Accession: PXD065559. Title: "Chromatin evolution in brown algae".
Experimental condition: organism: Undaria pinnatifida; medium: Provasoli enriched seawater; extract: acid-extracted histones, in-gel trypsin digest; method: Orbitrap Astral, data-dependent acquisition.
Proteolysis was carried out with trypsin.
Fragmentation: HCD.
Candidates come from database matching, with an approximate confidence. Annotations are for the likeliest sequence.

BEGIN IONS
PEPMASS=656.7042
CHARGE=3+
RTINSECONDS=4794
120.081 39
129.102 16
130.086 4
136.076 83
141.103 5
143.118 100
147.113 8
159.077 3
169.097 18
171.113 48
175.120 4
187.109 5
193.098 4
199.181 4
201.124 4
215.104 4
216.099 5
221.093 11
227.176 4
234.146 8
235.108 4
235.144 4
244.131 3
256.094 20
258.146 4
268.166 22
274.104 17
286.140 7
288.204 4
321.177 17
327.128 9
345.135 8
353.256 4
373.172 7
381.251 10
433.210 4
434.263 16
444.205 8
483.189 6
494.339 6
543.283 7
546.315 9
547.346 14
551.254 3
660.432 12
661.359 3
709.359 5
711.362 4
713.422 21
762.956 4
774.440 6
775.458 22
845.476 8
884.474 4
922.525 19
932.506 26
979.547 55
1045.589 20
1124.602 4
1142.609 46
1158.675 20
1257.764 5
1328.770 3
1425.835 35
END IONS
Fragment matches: y1 +K 147.11; y2 +S 234.15; y3 +S 321.18; y4 +L 434.26; y5 +L 547.35; y6 +L 660.43; y7 +D 775.46; y8 +F 922.53; y9 +G 979.55; y10 +Y 1142.61; y1-H2O 129.10; y1-NH3 130.09; y10-H2O 1124.60; int(ASG) 216.10; int(GFDL) 433.21; int(YGFD) 483.19; imm F 120.08; imm Y 136.08
Top hit: IQAASGKAVYGFDLLLSSK
Confidence: 90%
Other contenders: n/a
Mods: none | Formula: C90H146N22O27 | Precursor mass error: +9.1 ppm | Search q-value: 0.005 | Measured neutral mass: 1967.091 Da | Cleavage: one end was not made by the enzyme | Residues the ladder does not order: I1-V9